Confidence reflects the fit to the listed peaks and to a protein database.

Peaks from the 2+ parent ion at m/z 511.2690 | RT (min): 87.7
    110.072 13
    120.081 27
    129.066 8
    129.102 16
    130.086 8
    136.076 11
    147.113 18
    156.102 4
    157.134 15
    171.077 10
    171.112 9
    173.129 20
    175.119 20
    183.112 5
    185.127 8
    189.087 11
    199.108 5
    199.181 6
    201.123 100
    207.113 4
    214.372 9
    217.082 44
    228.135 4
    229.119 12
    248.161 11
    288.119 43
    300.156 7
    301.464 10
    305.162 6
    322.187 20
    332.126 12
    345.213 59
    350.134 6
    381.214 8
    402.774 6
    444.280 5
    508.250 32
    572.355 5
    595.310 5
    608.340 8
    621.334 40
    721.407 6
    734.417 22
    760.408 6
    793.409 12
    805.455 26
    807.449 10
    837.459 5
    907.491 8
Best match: TDALIGEFR
Certainty: confident
Lower-ranked matches: none
Mass error: -0.6 ppm
Intensity explained: 39%
Bond coverage: 6 of 8
Precursor neutral mass: 1020.523 Da
Stretches of unproven order: T1-D2, G6-E7
Ions assigned:
immonium F	120.081
y1	175.119
a2	189.087
b2	217.082
b3	288.119
DAL internal	300.156
y2-NH3	305.162
y2	322.187
y4	508.250
y5	621.334
y6	734.417
y7	805.455

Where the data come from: The biological material was derived from Sus scrofa domesticus. Proteolysis was carried out with trypsin. Recorded with HCD fragmentation (instrument: Q Exactive HF).